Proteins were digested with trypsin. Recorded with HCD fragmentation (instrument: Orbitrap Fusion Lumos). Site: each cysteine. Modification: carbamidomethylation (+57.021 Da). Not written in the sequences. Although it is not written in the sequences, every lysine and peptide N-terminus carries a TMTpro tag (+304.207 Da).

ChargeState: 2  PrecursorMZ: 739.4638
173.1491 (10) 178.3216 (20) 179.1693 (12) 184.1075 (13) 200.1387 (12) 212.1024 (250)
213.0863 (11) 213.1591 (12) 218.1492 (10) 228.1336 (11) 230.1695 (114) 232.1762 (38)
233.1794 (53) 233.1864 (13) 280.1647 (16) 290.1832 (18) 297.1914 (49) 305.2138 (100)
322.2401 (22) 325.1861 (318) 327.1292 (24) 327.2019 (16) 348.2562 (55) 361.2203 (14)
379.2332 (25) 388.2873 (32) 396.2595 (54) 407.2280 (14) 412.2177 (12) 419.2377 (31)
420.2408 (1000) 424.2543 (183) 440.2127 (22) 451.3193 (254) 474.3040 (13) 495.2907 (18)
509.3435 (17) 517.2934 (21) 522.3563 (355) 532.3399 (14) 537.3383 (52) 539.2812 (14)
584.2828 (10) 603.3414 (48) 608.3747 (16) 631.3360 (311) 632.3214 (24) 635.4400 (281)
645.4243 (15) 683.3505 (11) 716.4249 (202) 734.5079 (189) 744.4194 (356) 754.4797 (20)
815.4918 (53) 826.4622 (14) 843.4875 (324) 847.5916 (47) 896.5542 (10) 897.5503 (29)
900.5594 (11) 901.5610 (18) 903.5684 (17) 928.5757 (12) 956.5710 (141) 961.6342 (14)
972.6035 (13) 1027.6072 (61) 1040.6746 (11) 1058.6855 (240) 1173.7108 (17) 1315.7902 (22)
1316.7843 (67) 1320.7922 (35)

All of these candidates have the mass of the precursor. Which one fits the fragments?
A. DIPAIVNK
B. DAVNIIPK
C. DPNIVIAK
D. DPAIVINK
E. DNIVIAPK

Choice C, DPNIVIAK. The b and y ions that match come to 4 for A, 4 for B, 14 for C, 6 for D and 4 for E.

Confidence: 99%
Peak assignments: 184.1075 (internal-PN-CO), 200.1387 (internal-NI-CO), 212.1024 (internal-PN), 213.1591 (internal-IV), 228.1336 (internal-NI), 305.2138 (intact tag), 325.1861 (internal-PNI), 327.2019 (internal-NIV), 420.2408 (b1), 424.2543 (internal-PNIV), 451.3193 (y1), 517.2934 (b2), 522.3563 (y2), 537.3383 (internal-PNIVI), 603.3414 (a3), 608.3747 (internal-PNIVIA), 631.3360 (b3), 635.4400 (y3), 716.4249 (a4), 734.5079 (y4), 744.4194 (b4), 815.4918 (a5), 826.4622 (b5-NH3), 843.4875 (b5), 847.5916 (y5), 928.5757 (a6), 956.5710 (b6), 961.6342 (y6), 1027.6072 (b7), 1058.6855 (y7)